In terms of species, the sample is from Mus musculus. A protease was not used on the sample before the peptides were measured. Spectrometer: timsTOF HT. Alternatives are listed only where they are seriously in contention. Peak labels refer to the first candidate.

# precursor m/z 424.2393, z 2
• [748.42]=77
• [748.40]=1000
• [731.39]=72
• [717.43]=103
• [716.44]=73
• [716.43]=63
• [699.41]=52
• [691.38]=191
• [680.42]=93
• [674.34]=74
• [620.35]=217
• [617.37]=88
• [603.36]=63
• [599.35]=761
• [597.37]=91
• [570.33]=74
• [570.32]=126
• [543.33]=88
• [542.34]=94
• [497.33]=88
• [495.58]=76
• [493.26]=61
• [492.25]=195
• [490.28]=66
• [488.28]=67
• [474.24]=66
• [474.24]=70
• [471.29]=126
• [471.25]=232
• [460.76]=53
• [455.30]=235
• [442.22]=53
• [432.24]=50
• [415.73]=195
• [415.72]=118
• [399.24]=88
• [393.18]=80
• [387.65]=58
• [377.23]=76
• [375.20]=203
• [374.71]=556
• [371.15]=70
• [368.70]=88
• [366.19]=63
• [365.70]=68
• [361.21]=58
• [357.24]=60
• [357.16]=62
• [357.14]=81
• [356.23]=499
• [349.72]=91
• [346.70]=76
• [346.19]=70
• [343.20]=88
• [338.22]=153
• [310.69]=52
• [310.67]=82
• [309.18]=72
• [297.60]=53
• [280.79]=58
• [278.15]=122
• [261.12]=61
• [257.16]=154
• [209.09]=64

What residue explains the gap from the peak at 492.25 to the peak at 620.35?
The distance between the peaks is 128.10, which fits the residue mass of lysine (K), 128.09.

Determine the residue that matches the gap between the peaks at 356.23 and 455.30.
The gap is 99.07, which matches valine (V), residue mass 99.07.

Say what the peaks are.
278.15 y2, 393.18 y3, 492.25 y4, 620.35 y5, 310.67 y5 2+, 691.38 y6, 346.19 y6 2+, 748.40 y7, 374.71 y7 2+, 356.23 b4, 455.30 b5, 570.33 b6, 349.72 b7 2+, 261.12 y2-NH3, 474.24 y4-H2O, 674.34 y6-NH3, 731.39 y7-NH3, 365.70 y7-H2O 2+, 366.19 y7-NH3 2+, 338.22 b4-H2O, 680.42 b7-H2O, 415.73 prec-NH3 2+, 257.16 int GAK, 343.20 int KVD, 471.29 int KVDK

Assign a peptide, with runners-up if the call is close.
* VGAKVDKM, probability 99%

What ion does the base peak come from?
m/z 748.40 is identified as y7, representing the last 7 residues (GAKVDKM), charge 1+.